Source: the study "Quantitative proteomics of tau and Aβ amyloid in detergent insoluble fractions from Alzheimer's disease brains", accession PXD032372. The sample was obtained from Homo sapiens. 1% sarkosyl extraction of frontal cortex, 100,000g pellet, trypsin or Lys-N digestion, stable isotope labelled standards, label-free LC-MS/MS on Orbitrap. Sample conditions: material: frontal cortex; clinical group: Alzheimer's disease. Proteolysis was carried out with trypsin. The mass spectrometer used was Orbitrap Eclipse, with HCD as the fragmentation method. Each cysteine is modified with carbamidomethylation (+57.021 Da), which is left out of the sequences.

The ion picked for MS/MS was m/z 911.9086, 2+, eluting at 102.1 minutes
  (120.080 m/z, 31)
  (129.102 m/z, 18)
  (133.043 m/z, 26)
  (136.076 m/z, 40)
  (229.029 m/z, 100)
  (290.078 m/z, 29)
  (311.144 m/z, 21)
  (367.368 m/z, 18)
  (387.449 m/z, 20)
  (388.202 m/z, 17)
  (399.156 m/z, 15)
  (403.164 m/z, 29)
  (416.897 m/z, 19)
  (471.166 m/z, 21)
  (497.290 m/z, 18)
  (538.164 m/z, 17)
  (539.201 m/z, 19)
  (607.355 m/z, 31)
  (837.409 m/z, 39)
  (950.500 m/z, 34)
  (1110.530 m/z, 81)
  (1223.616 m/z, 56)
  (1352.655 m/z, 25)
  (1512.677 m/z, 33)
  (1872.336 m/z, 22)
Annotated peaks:
| m/z | ion |
|---|---|
| 1110.530 | y9 |
| 1223.616 | y10 |
| 136.076 | imm. Y |
| 837.409 | y7 |
| 950.500 | y8 |
| 1512.677 | y12 |
| 607.355 | y5 |
| 120.080 | imm. F |
| 403.164 | internal CEL |
| 133.043 | imm. C(cam) |
| 1352.655 | y11 |
| 471.166 | b3 |
| 311.144 | b2 |
Plausible peptides:
1. YFCELCLDDTLFAR	very high
Modifications: only the fixed ones; Chemical formula: C81H119N19O25S2; Monoisotopic mass: 1821.8066 Da; Error: -2.2 ppm; Backbone bonds with an ion: 7 of 13; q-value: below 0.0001; Organism: Homo sapiens; Observed mass: 1821.803 Da